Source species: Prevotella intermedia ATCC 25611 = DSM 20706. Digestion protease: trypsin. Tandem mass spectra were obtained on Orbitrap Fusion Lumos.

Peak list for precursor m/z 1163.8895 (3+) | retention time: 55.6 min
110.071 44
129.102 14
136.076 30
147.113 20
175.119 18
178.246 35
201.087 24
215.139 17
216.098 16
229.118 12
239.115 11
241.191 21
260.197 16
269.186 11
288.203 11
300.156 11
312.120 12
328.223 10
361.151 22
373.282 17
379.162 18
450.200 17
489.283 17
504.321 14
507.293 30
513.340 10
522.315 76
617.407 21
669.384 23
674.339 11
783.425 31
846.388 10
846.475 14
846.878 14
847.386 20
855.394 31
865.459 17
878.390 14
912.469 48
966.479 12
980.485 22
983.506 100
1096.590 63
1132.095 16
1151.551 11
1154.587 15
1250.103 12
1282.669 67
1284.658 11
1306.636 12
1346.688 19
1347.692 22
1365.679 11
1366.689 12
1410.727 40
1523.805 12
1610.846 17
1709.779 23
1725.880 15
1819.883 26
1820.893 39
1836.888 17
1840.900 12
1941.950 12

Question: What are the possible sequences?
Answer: YSQAEAEVIVADNASTDDSLQWLAENFPHIR
Conf.: very strong, 99%

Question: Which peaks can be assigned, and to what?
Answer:
175.119	y1
288.203	y2
522.315	y4
669.384	y5
783.425	y6
912.469	y7
983.506	y8
1096.590	y9
1282.669	y10
1410.727	y11
1523.805	y12
1610.846	y13
1725.880	y14
1840.900	y15
1941.950	y16
1250.103	y22++
1306.636	y23++
379.162	b3
450.200	b4
878.390	b8
966.479	y8-NH3
361.151	b3-H2O
201.087	int. AE
216.098	int. SQ
229.118	int. EV
300.156	int. AEV
110.071	imm(H)
136.076	imm(Y)